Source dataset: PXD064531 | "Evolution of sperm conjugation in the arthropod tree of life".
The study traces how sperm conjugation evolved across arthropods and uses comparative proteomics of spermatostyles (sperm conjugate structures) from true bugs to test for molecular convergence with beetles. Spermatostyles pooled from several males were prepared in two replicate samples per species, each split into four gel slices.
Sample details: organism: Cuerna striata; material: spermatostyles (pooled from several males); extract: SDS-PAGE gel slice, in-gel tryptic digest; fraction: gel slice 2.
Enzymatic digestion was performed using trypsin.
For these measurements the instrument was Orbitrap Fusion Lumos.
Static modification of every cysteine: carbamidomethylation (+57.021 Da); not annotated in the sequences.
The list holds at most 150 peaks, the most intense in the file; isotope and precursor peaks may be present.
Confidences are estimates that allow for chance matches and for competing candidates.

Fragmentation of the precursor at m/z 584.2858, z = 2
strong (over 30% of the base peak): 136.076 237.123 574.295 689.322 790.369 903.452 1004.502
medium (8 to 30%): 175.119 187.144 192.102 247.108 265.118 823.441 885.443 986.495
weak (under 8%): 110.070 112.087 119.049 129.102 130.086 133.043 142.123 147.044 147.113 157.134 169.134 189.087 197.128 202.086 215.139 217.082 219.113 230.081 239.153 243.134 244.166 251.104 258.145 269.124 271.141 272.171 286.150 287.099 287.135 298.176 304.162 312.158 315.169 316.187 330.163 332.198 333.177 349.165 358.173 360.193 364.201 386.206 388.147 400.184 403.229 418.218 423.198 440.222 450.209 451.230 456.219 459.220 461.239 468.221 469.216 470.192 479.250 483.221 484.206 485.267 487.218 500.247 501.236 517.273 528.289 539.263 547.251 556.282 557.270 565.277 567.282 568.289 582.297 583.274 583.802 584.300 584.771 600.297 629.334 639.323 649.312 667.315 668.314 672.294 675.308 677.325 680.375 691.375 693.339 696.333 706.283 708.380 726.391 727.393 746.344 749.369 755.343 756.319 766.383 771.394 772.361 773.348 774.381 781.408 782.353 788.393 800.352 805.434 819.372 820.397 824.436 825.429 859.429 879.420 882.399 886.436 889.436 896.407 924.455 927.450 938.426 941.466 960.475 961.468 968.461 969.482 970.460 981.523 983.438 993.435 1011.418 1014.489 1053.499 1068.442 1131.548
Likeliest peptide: YTLTDGNVER
Confidence in the match: secure
Modified residues: none | Chemical formula: C49H78N14O19 | Calculated mass: 1166.5568 Da | Explained intensity: 76% | Cleavages seen: 9 of 9 | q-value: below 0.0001 | Residues whose order the peaks leave open: none
Ions assigned: 112.09 is immonium R-NH3; 136.08 is immonium Y; 175.12 is y1; 187.14 is internal-TL-CO; 189.09 is internal-TD-CO; 197.13 is internal-TL-H2O; 215.14 is internal-TL; 217.08 is internal-TD; 237.12 is a2; 247.11 is b2-H2O; 265.12 is b2; 271.14 is internal-GNV; 286.15 is y2-H2O; 287.10 is internal-DGN; 287.14 is y2-NH3; 298.18 is internal-TLT-H2O; 304.16 is y2; 316.19 is internal-TLT; 360.19 is b3-H2O; 386.21 is y3-NH3; 388.15 is internal-TDGN; 400.18 is internal-GNVE; 403.23 is y3; 461.24 is b4-H2O; 479.25 is b4; 500.25 is y4-NH3; 517.27 is y4; 556.28 is y5-H2O; 557.27 is y5-NH3; 574.30 is y5; 672.29 is y6-NH3; 689.32 is y6; 772.36 is y7-H2O; 773.35 is y7-NH3; 790.37 is y7; 885.44 is y8-H2O; 903.45 is y8; 986.50 is y9-H2O; 1004.50 is y9